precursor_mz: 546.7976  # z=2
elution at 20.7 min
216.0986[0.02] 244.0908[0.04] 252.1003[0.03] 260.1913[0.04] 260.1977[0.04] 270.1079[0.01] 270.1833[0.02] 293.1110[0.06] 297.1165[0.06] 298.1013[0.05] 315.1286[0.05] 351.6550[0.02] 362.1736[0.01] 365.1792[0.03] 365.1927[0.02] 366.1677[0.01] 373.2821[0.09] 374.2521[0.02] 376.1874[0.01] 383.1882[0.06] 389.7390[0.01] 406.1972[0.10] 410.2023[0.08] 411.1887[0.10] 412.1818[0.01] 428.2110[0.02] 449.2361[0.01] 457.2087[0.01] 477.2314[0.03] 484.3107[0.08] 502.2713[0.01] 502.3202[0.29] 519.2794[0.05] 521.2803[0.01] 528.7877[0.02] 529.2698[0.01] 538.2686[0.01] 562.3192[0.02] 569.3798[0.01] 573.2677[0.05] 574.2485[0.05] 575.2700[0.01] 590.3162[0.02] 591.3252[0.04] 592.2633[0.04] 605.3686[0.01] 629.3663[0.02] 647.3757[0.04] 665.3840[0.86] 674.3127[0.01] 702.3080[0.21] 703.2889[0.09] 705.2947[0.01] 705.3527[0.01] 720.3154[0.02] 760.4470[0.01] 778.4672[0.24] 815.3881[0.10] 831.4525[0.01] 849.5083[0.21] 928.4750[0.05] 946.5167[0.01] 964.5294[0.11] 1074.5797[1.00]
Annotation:
ion	m/z
y2+ +LK	260.20
y3+ +L	373.28
y4+ +E	502.32
y5+ +Y	665.38
y6+ +L	778.47
y6++	389.74
y7+ +A	849.51
y8+ +D	964.53
b2+ +QD	244.09
b3+ +A	315.13
b4+ +L	428.21
b6+ +YE	720.32
y4-H2O+	484.31
y5-H2O+	647.38
y6-H2O+	760.45
y8-H2O+	946.52
b3-H2O+	297.12
b3-NH3+	298.10
b4-H2O+	410.20
b4-NH3+	411.19
b5-H2O+	573.27
b5-NH3+	574.25
b6-H2O+	702.31
b6-NH3+	703.29
b7-H2O+	815.39
b8-H2O+	928.48
a2+	216.10
internal YE	293.11
internal LYE	406.20
internal ALYE	477.23
internal LYEL	519.28
Candidate peptides:
- QDALYELLK, 99%
Calculated monoisotopic mass: 1091.5863 Da
Mass error: -5.1 ppm
Matched intensity: 67%
Bond coverage: 7 of 8
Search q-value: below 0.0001
Source protein: 4-hydroxy-3-methylbut-2-enyl diphosphate reductase (ispH, B2UM22)
Measured neutral mass: 1091.581 Da

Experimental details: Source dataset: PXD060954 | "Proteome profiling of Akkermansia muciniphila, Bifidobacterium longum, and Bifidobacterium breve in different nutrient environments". The sample analysed here came from Akkermansia muciniphila ATCC BAA-835. The sample: strain: ATCC BAA-835; treatment: monoculture; medium: BHI base medium; material: cell pellet; time: 24 h. The protease used was trypsin. Analysis was carried out on timsTOF Pro.